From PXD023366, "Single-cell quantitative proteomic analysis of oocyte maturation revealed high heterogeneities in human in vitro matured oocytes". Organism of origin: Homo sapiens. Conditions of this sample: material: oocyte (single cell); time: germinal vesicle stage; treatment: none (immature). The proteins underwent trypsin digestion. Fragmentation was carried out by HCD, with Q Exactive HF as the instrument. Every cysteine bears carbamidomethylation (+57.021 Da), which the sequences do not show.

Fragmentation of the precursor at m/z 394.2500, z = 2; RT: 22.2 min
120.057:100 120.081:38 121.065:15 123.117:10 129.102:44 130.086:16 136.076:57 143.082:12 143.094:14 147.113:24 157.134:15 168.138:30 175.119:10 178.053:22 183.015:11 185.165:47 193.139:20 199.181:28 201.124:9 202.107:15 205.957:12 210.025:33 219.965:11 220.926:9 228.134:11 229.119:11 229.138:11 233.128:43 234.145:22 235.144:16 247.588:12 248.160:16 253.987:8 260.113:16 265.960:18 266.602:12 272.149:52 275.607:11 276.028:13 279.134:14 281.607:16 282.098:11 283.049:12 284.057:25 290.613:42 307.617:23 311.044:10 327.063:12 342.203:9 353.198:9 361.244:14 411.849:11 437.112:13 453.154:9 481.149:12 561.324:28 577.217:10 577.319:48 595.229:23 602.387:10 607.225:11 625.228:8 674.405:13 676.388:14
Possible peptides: {"IIDLVSK": "85%", "something else": "15%"}
Chemical formula: C36H66N8O11
Mass error: +0.4 ppm
Bond coverage: 5 of 6
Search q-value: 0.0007
Source protein: Protein jagged-1 (JAG1, P78504)
Residues: 1035-1041
Taxon: Homo sapiens
Fragment ions:
120.057 100 unassigned
120.081 38 unassigned
121.065 15 unassigned
123.117 10 unassigned
129.102 44 y1-H2O+
130.086 16 y1-NH3+
136.076 57 unassigned
143.082 12 unassigned
143.094 14 unassigned
147.113 24 y1+
157.134 15 unassigned
168.138 30 unassigned
175.119 10 unassigned
178.053 22 unassigned
183.015 11 unassigned
185.165 47 unassigned
193.139 20 unassigned
199.181 28 a2+
201.124 9 unassigned
202.107 15 unassigned
205.957 12 unassigned
210.025 33 unassigned
219.965 11 unassigned
220.926 9 unassigned
228.134 11 unassigned
229.119 11 unassigned
229.138 11 unassigned
233.128 43 unassigned
234.145 22 y2+
235.144 16 unassigned
247.588 12 unassigned
248.160 16 unassigned
253.987 8 unassigned
260.113 16 unassigned
265.960 18 unassigned
266.602 12 unassigned
272.149 52 unassigned
275.607 11 unassigned
276.028 13 unassigned
279.134 14 unassigned
281.607 16 unassigned
282.098 11 unassigned
283.049 12 unassigned
284.057 25 unassigned
290.613 42 unassigned
307.617 23 unassigned
311.044 10 unassigned
327.063 12 unassigned
342.203 9 b3+
353.198 9 unassigned
361.244 14 unassigned
411.849 11 unassigned
437.112 13 unassigned
453.154 9 unassigned
481.149 12 unassigned
561.324 28 y5+
577.217 10 unassigned
577.319 48 unassigned
595.229 23 unassigned
602.387 10 unassigned
607.225 11 unassigned
625.228 8 unassigned
674.405 13 y6+
676.388 14 unassigned